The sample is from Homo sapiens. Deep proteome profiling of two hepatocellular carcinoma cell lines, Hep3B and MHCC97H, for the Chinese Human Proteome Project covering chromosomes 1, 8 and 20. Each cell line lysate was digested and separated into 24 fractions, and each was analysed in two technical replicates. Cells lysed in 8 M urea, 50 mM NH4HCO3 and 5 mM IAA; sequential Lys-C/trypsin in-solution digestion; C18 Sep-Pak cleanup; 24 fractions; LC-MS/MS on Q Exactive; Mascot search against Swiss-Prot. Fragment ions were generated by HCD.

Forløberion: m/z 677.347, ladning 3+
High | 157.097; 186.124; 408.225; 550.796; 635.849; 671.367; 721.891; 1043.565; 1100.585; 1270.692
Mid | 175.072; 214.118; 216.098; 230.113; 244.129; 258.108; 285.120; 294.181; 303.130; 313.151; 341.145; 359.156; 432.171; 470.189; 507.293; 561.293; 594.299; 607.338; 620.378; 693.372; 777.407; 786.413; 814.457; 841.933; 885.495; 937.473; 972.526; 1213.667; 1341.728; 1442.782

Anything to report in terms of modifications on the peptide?
Negative.

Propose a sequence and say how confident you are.
GVSSQETAGIGASAHLVNFKG
Est. probability: 99%

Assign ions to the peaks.
m/z 157.097: b(2)
m/z 175.072: int. SS
m/z 186.124: y(2)-H2O
m/z 214.118: int. VN
m/z 216.098: int. SQ
m/z 230.113: int. TAG
m/z 244.129: b(3)
m/z 258.108: int. QE
m/z 285.120: int. SSQ-H2O
m/z 303.130: int. SSQ
m/z 313.151: b(4)-H2O
m/z 341.145: int. QET-H2O
m/z 359.156: int. QET
m/z 432.171: int. SSQE
m/z 550.796: y(11)++
m/z 607.338: y(12)++
m/z 635.849: y(13)++
m/z 671.367: y(14)++
m/z 721.891: y(15)++
m/z 777.407: y(16)-H2O++
m/z 786.413: y(16)++
m/z 814.457: y(7)
m/z 841.933: y(17)-NH3++
m/z 885.495: y(8)
m/z 937.473: y(19)++
m/z 972.526: y(9)
m/z 1043.565: y(10)
m/z 1100.585: y(11)
m/z 1213.667: y(12)
m/z 1270.692: y(13)
m/z 1341.728: y(14)
m/z 1442.782: y(15)

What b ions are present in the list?
b2 and b3.